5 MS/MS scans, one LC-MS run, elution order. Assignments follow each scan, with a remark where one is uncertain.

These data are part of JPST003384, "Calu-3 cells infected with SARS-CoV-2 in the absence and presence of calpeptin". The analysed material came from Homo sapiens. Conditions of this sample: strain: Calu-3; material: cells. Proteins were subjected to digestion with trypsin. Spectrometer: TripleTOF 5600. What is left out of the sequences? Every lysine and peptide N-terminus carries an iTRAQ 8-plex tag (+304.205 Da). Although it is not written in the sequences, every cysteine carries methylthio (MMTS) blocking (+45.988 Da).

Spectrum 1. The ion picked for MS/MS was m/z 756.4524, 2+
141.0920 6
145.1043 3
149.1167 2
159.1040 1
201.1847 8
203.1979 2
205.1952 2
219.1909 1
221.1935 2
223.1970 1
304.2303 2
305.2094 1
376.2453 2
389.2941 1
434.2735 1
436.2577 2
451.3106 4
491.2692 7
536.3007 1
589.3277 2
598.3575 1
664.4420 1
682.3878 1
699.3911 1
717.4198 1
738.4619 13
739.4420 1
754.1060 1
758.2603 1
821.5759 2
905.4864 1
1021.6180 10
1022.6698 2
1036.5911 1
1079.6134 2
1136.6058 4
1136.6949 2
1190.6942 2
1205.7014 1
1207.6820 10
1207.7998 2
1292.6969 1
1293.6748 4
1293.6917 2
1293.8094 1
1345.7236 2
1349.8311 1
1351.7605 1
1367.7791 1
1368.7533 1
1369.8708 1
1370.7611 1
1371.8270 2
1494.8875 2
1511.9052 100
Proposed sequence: ADAETLRK
Assignment confidence: 90%
Bonds covered: 4 of 7
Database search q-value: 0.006
Organism: Homo sapiens
Order taken from the database: A3-L6
Peak assignments: 305.2094 (cleaved tag); 376.2453 (b1); 451.3106 (y1); 491.2692 (b2); 905.4864 (b6); 1021.6180 (y6)

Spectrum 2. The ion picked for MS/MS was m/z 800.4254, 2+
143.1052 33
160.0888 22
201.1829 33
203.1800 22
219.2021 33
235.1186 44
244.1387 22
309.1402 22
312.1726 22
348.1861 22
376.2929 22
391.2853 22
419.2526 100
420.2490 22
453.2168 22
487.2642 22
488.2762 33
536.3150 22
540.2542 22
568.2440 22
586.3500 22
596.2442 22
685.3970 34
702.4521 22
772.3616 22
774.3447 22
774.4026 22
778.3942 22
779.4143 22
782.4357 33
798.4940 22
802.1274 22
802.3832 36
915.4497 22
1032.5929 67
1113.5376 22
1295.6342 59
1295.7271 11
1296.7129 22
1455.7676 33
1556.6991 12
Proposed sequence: NCPHIVVGTPGR
Assignment confidence: 90%
Bonds covered: 5 of 11
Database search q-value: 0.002
Organism: Homo sapiens
Order taken from the database: P3-H4, G8-R12
Peak assignments: 312.1726 (y3-NH3); 419.2526 (b1); 487.2642 (y5); 540.2542 (a2); 568.2440 (b2); 685.3970 (y7); 798.4940 (y8); 915.4497 (b5); 1032.5929 (y10)

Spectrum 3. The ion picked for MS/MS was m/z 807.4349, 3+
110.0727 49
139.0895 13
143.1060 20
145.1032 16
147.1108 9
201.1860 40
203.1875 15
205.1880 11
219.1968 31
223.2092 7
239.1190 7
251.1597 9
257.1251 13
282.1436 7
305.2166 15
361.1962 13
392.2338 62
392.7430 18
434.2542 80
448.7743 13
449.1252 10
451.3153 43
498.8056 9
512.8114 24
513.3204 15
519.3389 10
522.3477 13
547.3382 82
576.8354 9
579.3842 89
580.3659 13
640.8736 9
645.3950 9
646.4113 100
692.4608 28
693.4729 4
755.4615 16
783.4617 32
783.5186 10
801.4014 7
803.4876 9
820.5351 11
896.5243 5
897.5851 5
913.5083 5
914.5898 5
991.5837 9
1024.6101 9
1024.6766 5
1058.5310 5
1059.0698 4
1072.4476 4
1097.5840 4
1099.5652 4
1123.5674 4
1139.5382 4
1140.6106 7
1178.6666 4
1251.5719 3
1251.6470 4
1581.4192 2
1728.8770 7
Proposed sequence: EIVHIQAGQCGNQIGAK
Assignment confidence: 50%
Lower-ranked matches: EIVHLQAGQCGNQIGAK, 50%
Peak assignments under the best match: 110.0727 (imm. H); 257.1251 (internal QAG); 392.2338 (b4 2+); 434.2542 (b1); 448.7743 (b5 2+); 449.1252 (internal QCGN); 451.3153 (y1); 512.8114 (b6 2+); 519.3389 (a2); 522.3477 (y2); 547.3382 (b2); 576.8354 (b8 2+); 579.3842 (y3); 640.8736 (b9 2+); 646.4113 (b3); 692.4608 (y4); 783.4617 (b4); 803.4876 (y5-NH3); 820.5351 (y5); 991.5837 (y7); 1024.6101 (b6); 1123.5674 (y8-NH3); 1728.8770 (b13)

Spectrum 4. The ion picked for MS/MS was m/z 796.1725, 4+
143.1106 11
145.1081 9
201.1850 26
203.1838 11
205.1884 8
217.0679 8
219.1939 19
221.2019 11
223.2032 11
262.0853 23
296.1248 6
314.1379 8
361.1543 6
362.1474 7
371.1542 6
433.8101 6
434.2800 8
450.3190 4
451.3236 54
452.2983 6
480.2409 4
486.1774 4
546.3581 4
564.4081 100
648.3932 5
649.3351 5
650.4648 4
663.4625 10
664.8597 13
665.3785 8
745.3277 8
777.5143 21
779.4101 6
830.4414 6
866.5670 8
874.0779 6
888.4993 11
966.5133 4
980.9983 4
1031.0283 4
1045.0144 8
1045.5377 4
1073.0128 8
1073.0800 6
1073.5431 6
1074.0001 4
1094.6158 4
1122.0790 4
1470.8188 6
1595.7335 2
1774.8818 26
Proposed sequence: EKPSYDTETDPSEGLM(ox)NVLK
Assignment confidence: 90%
Bonds covered: 9 of 19
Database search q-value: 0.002
Organism: Homo sapiens
Order taken from the database: E1-K2, P3-D6, T7-T9, P11-G14, L15-M16
Peak assignments: 262.0853 (internal M(ox)N); 361.1543 (internal M(ox)NV); 371.1542 (internal PSEG); 451.3236 (y1); 564.4081 (y2); 663.4625 (y3); 664.8597 (b6 2+); 777.5143 (y4); 830.4414 (b9 2+); 866.5670 (b2); 1073.0128 (b14 2+); 1774.8818 (b10)

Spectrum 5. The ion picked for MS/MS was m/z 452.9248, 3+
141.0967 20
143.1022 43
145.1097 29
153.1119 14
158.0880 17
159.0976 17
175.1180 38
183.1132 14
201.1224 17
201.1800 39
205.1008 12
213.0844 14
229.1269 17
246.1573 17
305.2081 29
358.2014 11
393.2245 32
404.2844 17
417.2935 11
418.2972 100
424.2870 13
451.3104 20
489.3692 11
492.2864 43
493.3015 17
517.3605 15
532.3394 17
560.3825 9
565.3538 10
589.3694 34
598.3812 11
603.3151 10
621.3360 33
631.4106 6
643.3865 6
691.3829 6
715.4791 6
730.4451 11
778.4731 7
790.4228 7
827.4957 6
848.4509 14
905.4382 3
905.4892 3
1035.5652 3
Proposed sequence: LNGFEVFAR
Assignment confidence: 99%
Bonds covered: 8 of 8
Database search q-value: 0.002
Organism: Homo sapiens
Order taken from the database: none
Peak assignments: 175.1180 (y1); 229.1269 (y2-NH3); 246.1573 (y2); 393.2245 (y3); 418.2972 (b1); 492.2864 (y4); 532.3394 (b2); 589.3694 (b3); 603.3151 (y5-H2O); 621.3360 (y5); 848.4509 (b5-NH3)